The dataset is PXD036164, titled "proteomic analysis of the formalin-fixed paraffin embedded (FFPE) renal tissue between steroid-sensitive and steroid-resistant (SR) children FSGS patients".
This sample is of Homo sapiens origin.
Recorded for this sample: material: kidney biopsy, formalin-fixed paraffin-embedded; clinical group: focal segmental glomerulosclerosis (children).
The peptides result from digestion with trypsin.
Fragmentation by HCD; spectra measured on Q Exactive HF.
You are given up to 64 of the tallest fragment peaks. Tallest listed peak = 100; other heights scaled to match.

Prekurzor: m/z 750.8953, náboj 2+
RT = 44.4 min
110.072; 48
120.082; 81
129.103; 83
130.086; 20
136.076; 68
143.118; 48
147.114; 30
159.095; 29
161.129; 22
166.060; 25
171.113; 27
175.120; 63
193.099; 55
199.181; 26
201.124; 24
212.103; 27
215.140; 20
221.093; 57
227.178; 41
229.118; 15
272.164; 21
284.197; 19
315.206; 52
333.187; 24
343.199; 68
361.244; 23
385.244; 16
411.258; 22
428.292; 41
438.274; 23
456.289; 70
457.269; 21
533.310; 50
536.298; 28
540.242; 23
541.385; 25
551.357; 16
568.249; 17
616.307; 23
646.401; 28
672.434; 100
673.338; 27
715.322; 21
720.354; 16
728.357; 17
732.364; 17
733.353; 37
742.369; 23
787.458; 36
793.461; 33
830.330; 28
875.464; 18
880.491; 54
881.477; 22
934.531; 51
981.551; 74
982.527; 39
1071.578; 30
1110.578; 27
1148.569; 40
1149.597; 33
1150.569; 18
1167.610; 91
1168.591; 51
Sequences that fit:
1) GYLGETSFISIGTR | almost certain, 99%
Modified residues: none; Chemical formula: C67H105N17O22; Calculated monoisotopic mass: 1499.7620 Da; Cleavages seen: 9 of 13; Source protein: FRAS1-related extracellular matrix protein 2 (FREM2, Q5SZK8); Residues: 1795-1808; Precursor neutral mass: 1499.776 Da; Stretches of unproven order: G1-Y2, F8-I9, S10-I11, G12-T13
Ion assignments:
imm F	120.08
imm Y	136.08
y1	175.12
a2	193.10
b2	221.09
int IGT	272.16
y3	333.19
y5	533.31
precursor-NH3^2	742.37
y7	793.46
y8	880.49
y9	981.55
y10	1110.58
y11-H2O	1149.60
b11-H2O	1150.57
y11	1167.61
b11	1168.59